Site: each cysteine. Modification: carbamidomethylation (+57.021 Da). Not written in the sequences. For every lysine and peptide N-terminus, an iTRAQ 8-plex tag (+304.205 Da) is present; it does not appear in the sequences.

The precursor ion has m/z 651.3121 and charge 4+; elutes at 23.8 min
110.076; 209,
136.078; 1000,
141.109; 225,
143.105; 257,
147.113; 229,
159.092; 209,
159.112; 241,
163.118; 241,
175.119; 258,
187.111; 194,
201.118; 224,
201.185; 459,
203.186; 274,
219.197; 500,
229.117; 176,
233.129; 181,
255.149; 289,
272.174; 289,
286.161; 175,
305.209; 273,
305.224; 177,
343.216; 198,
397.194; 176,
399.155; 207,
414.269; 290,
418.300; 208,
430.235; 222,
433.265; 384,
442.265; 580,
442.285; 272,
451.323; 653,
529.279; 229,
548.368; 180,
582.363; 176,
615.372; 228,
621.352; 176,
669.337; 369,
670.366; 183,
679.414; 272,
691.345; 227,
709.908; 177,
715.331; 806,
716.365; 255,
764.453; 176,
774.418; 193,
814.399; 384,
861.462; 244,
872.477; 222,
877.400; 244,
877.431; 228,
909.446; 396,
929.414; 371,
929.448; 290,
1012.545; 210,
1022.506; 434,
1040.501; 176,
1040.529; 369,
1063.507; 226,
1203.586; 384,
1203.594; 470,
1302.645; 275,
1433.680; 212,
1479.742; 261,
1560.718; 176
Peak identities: y1 175.12 | y2 272.17 | y4 529.28 | y6 715.33 | y7 814.40 | y8 929.45 | b1 442.27 | b7 1040.53 | b8 1203.59 | b9 1302.65 | b10^2 716.37 | b11 1560.72 | y2-NH3 255.15 | y12-H2O^2 691.35 | b6-H2O 909.45 | b7-H2O 1022.51 | a1 414.27 | imm(Y) 136.08
Match: HPDADSLYVEEIDVGEEQPR (prob. 0.99)
Modifications: only the fixed ones
Mass error: -11.8 ppm
Share of listed intensity explained: 38%
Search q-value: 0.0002
Precursor neutral mass: 2601.219 Da
Stretches of unproven order: P2-L7, G15-E16, E17-Q18

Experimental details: Sample: Arachis hypogaea. Conditions of this sample: run type: fraction series; material: shell; extract: high-pH reversed-phase peptide fraction; itraq channels: mixed treatment conditions. Digestion: trypsin. The mass spectrometer used for acquisition was TripleTOF 5600.